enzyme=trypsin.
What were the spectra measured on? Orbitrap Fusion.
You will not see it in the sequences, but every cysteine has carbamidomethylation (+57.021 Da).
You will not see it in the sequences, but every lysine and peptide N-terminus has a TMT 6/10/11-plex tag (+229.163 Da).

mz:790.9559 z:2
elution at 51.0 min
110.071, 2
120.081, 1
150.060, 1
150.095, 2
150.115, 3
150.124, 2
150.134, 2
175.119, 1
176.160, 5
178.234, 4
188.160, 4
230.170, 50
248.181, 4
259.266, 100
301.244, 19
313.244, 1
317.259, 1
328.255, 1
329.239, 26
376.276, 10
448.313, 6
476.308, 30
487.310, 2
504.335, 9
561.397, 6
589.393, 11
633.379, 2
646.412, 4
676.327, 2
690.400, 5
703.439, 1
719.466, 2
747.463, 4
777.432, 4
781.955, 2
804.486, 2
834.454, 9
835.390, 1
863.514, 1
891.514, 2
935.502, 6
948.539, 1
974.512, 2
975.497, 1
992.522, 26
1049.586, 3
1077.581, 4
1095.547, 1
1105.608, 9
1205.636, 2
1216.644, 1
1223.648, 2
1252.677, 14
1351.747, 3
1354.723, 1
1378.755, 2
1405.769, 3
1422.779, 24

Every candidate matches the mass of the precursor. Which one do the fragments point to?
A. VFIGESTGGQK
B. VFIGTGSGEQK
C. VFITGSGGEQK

Answer B: VFIGTGSGEQK. Matched b and y fragment ions: 12 for A, 20 for B and 16 for C.

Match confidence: 0.99
Labelled peaks:
- immonium F, 120.081
- intact tag, 230.170
- a1, 301.244
- b1, 329.239
- y1, 376.276
- a2, 448.313
- b2, 476.308
- y2-NH3, 487.310
- y2, 504.335
- a3, 561.397
- b3, 589.393
- y3, 633.379
- b4, 646.412
- y4, 690.400
- a5, 719.466
- b5, 747.463
- y5, 777.432
- prec-H2O^2+, 781.955
- b6, 804.486
- y6, 834.454
- b7, 891.514
- y7, 935.502
- b8, 948.539
- y8-H2O, 974.512
- y8-NH3, 975.497
- y8, 992.522
- a9, 1049.586
- b9, 1077.581
- y9, 1105.608
- b10, 1205.636
- y10, 1252.677